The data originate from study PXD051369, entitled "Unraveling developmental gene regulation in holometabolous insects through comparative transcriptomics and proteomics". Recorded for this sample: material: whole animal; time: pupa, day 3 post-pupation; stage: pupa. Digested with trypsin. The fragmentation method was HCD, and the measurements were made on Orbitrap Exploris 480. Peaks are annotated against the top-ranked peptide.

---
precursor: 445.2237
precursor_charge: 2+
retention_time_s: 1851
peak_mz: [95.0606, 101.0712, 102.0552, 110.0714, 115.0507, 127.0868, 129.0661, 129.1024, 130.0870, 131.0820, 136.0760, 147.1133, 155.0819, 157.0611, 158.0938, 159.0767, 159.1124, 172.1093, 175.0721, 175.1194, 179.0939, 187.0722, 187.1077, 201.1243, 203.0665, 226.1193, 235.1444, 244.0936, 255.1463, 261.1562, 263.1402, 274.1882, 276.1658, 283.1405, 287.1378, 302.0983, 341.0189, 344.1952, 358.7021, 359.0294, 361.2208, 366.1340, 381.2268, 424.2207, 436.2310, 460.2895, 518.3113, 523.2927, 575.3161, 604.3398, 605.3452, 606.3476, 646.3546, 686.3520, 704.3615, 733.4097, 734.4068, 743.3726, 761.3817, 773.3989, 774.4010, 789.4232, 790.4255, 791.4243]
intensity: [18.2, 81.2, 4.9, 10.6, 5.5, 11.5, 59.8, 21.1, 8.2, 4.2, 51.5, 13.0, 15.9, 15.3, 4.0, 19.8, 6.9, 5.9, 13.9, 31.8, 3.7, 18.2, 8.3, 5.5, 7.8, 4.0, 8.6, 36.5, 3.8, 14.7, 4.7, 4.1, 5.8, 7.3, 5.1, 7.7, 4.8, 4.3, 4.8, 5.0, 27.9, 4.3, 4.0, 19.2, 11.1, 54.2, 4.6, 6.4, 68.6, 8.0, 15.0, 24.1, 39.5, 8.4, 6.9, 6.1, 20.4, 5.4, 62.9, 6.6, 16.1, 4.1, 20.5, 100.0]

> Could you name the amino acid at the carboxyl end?
R (arginine).

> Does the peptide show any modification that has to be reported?
No, nothing to report.

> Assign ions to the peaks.
y1 +R at 175.12; y2 +V at 274.19; y3 +S at 361.22; y4 +V at 460.29; y5 +D at 575.32; y6 +A at 646.35; y7 +D at 761.38; b2 +GA at 129.07; b3 +D at 244.09; y1-NH3 at 158.09; y3-NH3 at 344.20; y7-H2O at 743.37; a2 at 101.07; internal AD-CO at 159.08; internal VS-CO at 159.11; internal AD at 187.07; internal VS at 187.11; internal DAD at 302.10

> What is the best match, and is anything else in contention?
GADADVSVR
Match confidence: almost certain, 99%
Close rivals: -
Likely interfering peptide: SDYVYNK, charge 2, m/z 444.71; its peaks: y1 at 147.11; b2 at 203.07; y2 at 261.16; b3 at 366.13; y3 at 424.22; y4 at 523.29; y5 at 686.35